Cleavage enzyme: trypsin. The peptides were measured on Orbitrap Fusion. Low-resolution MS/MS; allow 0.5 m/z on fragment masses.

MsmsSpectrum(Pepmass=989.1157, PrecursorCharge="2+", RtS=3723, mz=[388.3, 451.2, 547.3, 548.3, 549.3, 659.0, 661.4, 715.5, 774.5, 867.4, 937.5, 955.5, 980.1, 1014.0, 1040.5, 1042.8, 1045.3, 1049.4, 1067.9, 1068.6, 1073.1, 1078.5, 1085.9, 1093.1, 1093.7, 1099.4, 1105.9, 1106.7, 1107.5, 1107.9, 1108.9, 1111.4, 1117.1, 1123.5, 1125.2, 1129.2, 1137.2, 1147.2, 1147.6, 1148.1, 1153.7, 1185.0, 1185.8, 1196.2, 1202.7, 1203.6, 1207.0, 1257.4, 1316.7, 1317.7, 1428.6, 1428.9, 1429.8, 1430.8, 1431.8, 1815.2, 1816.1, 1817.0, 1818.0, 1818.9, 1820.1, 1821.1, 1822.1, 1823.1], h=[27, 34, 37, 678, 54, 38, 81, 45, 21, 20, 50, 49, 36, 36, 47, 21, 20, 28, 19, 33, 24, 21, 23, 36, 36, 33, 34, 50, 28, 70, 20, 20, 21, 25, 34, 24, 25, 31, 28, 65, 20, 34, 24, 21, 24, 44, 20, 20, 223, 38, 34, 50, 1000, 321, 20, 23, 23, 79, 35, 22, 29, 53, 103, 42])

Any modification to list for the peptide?
Yes, as follows: a TMTpro tag on the N-terminus, a TMTpro tag on K2 and a TMTpro tag on K9.

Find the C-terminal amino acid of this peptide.
K, that is, lysine.

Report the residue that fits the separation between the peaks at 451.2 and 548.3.
Gap of 97.1 observed, consistent with residue mass 97.1 for proline (P).

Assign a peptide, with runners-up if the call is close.
1. [+304.2071]-SK[+304.2071]SEYLIPK[+304.2071] - 99%

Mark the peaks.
[(451.2, "y1"), (548.3, "y2"), (661.4, "y3"), (774.5, "y4"), (937.5, "y5"), (1153.7, "y7"), (1040.5, "b4"), (1203.6, "b5"), (1316.7, "b6"), (1429.8, "b7"), (980.1, "p-H2O++"), (549.3, "y2 iso1"), (1317.7, "b6 iso1"), (1430.8, "b7 iso1")]

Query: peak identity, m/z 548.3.
The peak at m/z 548.3 is the ion y2, which here means the last 2 residues (PK), charge 1+.

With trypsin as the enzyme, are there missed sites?
The number of missed sites is 1: after K2.

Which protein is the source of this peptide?
VWFA domain-containing protein (LOC715292, F6Q2F7), residues 127 to 135; it is shared, with other genes numbering 1.